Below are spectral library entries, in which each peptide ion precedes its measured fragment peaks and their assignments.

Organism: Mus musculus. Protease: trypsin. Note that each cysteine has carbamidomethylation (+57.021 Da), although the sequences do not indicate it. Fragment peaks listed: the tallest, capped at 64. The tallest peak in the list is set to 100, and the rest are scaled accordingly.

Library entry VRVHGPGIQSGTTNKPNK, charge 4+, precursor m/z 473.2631
  pic 101.072 / 18 imm. Q
  pic 110.071 / 18 imm. H
  pic 127.087 / 26
  pic 129.102 / 100 y1-H2O
  pic 130.086 / 24 y1-NH3
  pic 143.118 / 16
  pic 147.113 / 44 y1
  pic 155.081 / 46
  pic 157.097 / 12
  pic 157.134 / 12
  pic 171.149 / 61
  pic 173.092 / 35
  pic 175.120 / 24
  pic 185.092 / 10
  pic 187.144 / 14
  pic 199.144 / 17
  pic 201.087 / 34
  pic 204.134 / 32
  pic 212.102 / 20 int. GPG
  pic 226.118 / 22
  pic 232.659 / 32
  pic 246.656 / 14 b4++
  pic 275.170 / 32 b5++
  pic 352.203 / 52 b7++
  pic 358.209 / 52 y3
  pic 366.172 / 11
  pic 380.195 / 34
  pic 394.748 / 52
  pic 408.746 / 38 b8++
  pic 417.259 / 20
  pic 426.192 / 12
  pic 455.221 / 13
  pic 464.241 / 18
  pic 464.508 / 16
  pic 464.745 / 21 y9-H2O++
  pic 465.226 / 18
  pic 486.302 / 12 y4
  pic 492.305 / 40 b4
  pic 529.270 / 11 y10-NH3++
  pic 535.795 / 12 b11-H2O++
  pic 544.322 / 13
  pic 544.804 / 10 b11++
  pic 545.321 / 23
  pic 549.325 / 30 b5
  pic 575.296 / 14
  pic 600.343 / 14 y5
  pic 615.350 / 14
  pic 616.356 / 21
  pic 662.328 / 10
  pic 663.337 / 10
  pic 691.367 / 11 y14-NH3++
  pic 701.390 / 19 y6
  pic 703.399 / 12 b7
  pic 714.354 / 14
  pic 720.365 / 16
  pic 731.343 / 11
  pic 743.378 / 10
  pic 745.400 / 40
  pic 748.381 / 79
  pic 761.378 / 14
  pic 791.408 / 23
  pic 799.377 / 13
  pic 816.479 / 14 b8
  pic 847.451 / 10
How sure: very high

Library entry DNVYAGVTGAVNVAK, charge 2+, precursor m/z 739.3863
  pic 101.071 / 3
  pic 102.055 / 3
  pic 110.072 / 6
  pic 120.081 / 6
  pic 129.102 / 11 y1-H2O
  pic 130.086 / 3 y1-NH3
  pic 136.076 / 18 imm. Y
  pic 147.113 / 6 y1
  pic 175.119 / 5
  pic 185.056 / 3
  pic 186.124 / 3 int. NV-CO
  pic 201.123 / 6 y2-NH3
  pic 202.082 / 6 a2
  pic 207.113 / 3 int. YA-CO
  pic 212.067 / 6 b2-H2O
  pic 213.050 / 5 b2-NH3
  pic 214.118 / 4 int. NV
  pic 218.150 / 7 y2
  pic 228.133 / 3 int. AGV
  pic 230.077 / 100 b2
  pic 235.108 / 3 int. YA
  pic 235.144 / 4 int. VY-CO
  pic 245.095 / 3
  pic 263.138 / 4 int. VY
  pic 272.171 / 3
  pic 284.124 / 3
  pic 292.129 / 4 int. YAG
  pic 301.151 / 10 a3
  pic 311.134 / 3 b3-H2O
  pic 317.219 / 5 y3
  pic 329.145 / 46 b3
  pic 329.181 / 3 int. AGVT
  pic 355.161 / 3
  pic 363.202 / 3
  pic 386.204 / 3
  pic 402.233 / 3
  pic 431.260 / 16 y4
  pic 443.226 / 4
  pic 447.188 / 5
  pic 492.204 / 5 b4
  pic 518.221 / 7
  pic 530.331 / 7 y5
  pic 535.252 / 3 a5
  pic 542.294 / 5
  pic 546.219 / 3 b5-NH3
  pic 555.304 / 4
  pic 563.249 / 5 b5
  pic 575.244 / 3
  pic 582.293 / 3
  pic 601.376 / 3
  pic 603.243 / 3 b6-NH3
  pic 620.280 / 4
  pic 658.390 / 15 y7
  pic 698.382 / 4
  pic 718.367 / 5
  pic 719.351 / 4
  pic 759.435 / 30 y8
  pic 769.421 / 4
  pic 858.506 / 8 y9
  pic 915.526 / 45 y10
  pic 958.504 / 4
  pic 986.562 / 36 y11
  pic 1149.621 / 28 y12
  pic 1249.501 / 3
How sure: very high

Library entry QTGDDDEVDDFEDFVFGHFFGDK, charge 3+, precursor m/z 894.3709
  pic 101.071 / 10 a1
  pic 102.055 / 8 imm. E
  pic 110.072 / 10 imm. H
  pic 120.081 / 100 imm. F
  pic 129.102 / 13 y1-H2O
  pic 130.086 / 8 y1-NH3
  pic 136.076 / 8
  pic 140.070 / 14
  pic 147.113 / 12 y1
  pic 175.118 / 6
  pic 185.092 / 20
  pic 195.074 / 9
  pic 201.123 / 6
  pic 202.118 / 8 a2
  pic 212.103 / 6 b2-H2O
  pic 213.087 / 10 b2-NH3
  pic 230.113 / 13 b2
  pic 231.061 / 13 int. DD
  pic 235.107 / 9 int. DF-CO
  pic 245.077 / 13 int. DE
  pic 262.138 / 6 y2
  pic 263.102 / 7 int. DF
  pic 277.117 / 7 int. FE
  pic 288.082 / 8 int. GDD
  pic 304.096 / 8
  pic 319.160 / 18 y3
  pic 330.131 / 7 int. VDD
  pic 339.130 / 8
  pic 342.156 / 8 int. FGH
  pic 360.104 / 8 int. DDE
  pic 378.129 / 6 int. DDF
  pic 385.142 / 9
  pic 392.145 / 14 int. DFE
  pic 403.108 / 7 int. GDDD
  pic 404.192 / 5 y7++
  pic 466.229 / 21 y4
  pic 477.724 / 8 y8++
  pic 482.151 / 9
  pic 489.225 / 6 int. FGHF
  pic 499.177 / 6 b5-H2O
  pic 500.160 / 8 b5-NH3
  pic 507.171 / 9 int. DDFE
  pic 597.175 / 11
  pic 613.298 / 23 y5
  pic 615.190 / 12 b6-NH3
  pic 622.193 / 7
  pic 636.292 / 6
  pic 743.244 / 11 b7-H2O
  pic 750.356 / 16 y6
  pic 796.364 / 6 y13++
  pic 807.378 / 40 y7
  pic 808.370 / 16
  pic 842.306 / 7
  pic 911.384 / 9 y15++
  pic 954.446 / 70 y8
  pic 960.922 / 6 y16++
  pic 1053.517 / 25 y9
  pic 1072.359 / 15 b10-H2O
  pic 1200.579 / 17 y10
  pic 1315.610 / 20 y11
  pic 1371.637 / 6
  pic 1444.664 / 10 y12
  pic 1445.626 / 6
  pic 1463.507 / 12 b13-H2O
How sure: very high

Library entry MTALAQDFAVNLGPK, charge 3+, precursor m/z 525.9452
  pic 101.072 / 8 imm. Q
  pic 102.055 / 3
  pic 103.054 / 4
  pic 104.053 / 7 imm. M
  pic 110.072 / 5
  pic 120.081 / 100 imm. F
  pic 127.087 / 3 int. GP-CO
  pic 129.102 / 13 y1-H2O
  pic 130.086 / 4 y1-NH3
  pic 133.043 / 4
  pic 136.075 / 8
  pic 143.118 / 13 int. AV-CO
  pic 147.113 / 7 y1
  pic 155.081 / 3 int. GP
  pic 157.133 / 5 int. AL-CO
  pic 158.092 / 3
  pic 159.076 / 4
  pic 160.078 / 6
  pic 171.112 / 6 int. AV
  pic 175.118 / 6
  pic 185.127 / 7 int. AL
  pic 186.088 / 3
  pic 191.117 / 3 int. FA-CO
  pic 200.103 / 4 int. AQ
  pic 205.099 / 6 a2
  pic 214.118 / 3 int. VN
  pic 215.084 / 4 b2-H2O
  pic 219.113 / 3 int. FA
  pic 226.152 / 4 y2-H2O
  pic 233.094 / 6 b2
  pic 235.108 / 8
  pic 244.091 / 5 int. QD
  pic 244.166 / 14 y2
  pic 261.155 / 4
  pic 285.154 / 7 int. AVN
  pic 286.122 / 13 b3-H2O
  pic 286.175 / 6 int. TAL
  pic 301.186 / 20 y3
  pic 302.114 / 4
  pic 304.132 / 14 b3
  pic 315.128 / 5 int. AQD
  pic 356.191 / 3
  pic 357.211 / 6 int. TALA
  pic 375.170 / 3
  pic 389.219 / 7 a4
  pic 414.271 / 10 y4
  pic 417.215 / 8 b4
  pic 428.212 / 4 int. LAQD
  pic 469.258 / 4
  pic 470.251 / 4
  pic 488.252 / 5 b5
  pic 511.289 / 3 y5-NH3
  pic 528.314 / 24 y5
  pic 582.338 / 10
  pic 627.382 / 30 y6
  pic 632.353 / 3
  pic 695.422 / 10
  pic 698.418 / 39 y7
  pic 731.333 / 6 b7
  pic 766.462 / 5
  pic 845.488 / 10 y8
  pic 880.501 / 12
  pic 951.520 / 3
  pic 960.515 / 7 y9
How sure: very high